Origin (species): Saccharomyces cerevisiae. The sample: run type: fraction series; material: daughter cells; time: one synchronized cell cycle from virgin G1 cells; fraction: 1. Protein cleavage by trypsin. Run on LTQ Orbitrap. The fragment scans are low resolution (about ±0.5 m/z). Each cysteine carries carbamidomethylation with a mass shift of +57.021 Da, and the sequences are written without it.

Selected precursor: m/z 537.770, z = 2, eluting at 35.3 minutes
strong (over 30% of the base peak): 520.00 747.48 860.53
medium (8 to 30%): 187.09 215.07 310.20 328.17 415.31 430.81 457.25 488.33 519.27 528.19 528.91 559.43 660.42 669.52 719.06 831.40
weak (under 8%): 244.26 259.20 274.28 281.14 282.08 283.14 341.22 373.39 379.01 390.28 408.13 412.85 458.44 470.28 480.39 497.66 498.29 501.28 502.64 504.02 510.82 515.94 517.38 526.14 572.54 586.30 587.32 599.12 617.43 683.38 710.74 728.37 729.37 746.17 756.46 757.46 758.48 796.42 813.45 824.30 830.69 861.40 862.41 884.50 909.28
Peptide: DVISTADEPK
Chance of being right: 99%
Theoretical neutral mass: 1073.5241 Da | From protein: SMY2 homolog 2 (SYH1, Q02875) | Location: 391-400 | Species: Saccharomyces cerevisiae | Precursor neutral mass: 1073.525 Da
Peak identities: y8 = 860.53, y7 = 747.48, y8^2+ = 430.81, b2 = 215.07, a2 = 187.09, p-18^2+ = 528.91, y5 = 559.43, y6 = 660.42, y4 = 488.33, b3 = 328.17, b3-18 = 310.20, b4 = 415.31, b8 = 831.40, y8 13C = 861.40, b5-18 = 498.29, y4-18 = 470.28, y9^2+ = 480.39, y3 = 373.39, y2 = 244.26, b8-18 = 813.45, y7-18 = 729.37